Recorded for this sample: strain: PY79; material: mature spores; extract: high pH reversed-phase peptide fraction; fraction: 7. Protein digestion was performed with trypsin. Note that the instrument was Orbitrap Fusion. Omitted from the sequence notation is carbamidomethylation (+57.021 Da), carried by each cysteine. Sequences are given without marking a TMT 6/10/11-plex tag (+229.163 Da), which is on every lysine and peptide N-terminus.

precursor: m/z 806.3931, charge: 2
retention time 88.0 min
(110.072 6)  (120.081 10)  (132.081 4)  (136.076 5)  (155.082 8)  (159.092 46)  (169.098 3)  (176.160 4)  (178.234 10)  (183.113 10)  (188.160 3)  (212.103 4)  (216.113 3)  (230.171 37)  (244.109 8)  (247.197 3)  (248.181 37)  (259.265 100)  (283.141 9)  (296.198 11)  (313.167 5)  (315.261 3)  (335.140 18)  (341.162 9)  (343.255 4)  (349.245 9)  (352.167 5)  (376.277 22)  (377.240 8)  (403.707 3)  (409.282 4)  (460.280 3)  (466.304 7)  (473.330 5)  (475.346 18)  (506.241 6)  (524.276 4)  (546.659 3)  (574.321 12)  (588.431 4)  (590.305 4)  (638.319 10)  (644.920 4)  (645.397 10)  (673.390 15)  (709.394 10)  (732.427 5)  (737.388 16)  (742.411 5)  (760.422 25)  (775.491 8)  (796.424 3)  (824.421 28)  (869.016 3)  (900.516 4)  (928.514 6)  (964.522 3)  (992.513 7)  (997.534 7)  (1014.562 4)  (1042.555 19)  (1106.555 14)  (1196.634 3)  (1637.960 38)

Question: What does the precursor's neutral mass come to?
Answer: Result 1610.772 Da; calc: (m/z − 1.00728) × 2.

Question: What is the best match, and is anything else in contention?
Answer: FM(ox)NVSPANPGWF
Reliability: very high

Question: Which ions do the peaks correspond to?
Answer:
  159.092 W immonium
  230.171 intact tag
  824.421 b5
  760.422 b5-CH4SO
  1042.555 b8-CH4SO
  737.388 b4
  673.390 b4-CH4SO
  1106.555 b8
  574.321 b3-CH4SO
  638.319 b3
  709.394 a4
  120.081 F immonium
  349.245 a1
  283.141 internal PAN
  341.162 internal PGW
  377.240 b1
  992.513 b7
  928.514 b7-CH4SO
  506.241 y4
  352.167 y2
  524.276 b2
  460.280 b2-CH4SO
  1196.634 b10-CH4SO
  796.424 a5
  964.522 a7

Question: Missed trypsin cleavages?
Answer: Zero.

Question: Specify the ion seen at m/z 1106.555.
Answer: The ion observed at m/z 1106.555 is b8. It represents the first 8 residues (FMNVSPAN), charge 1+.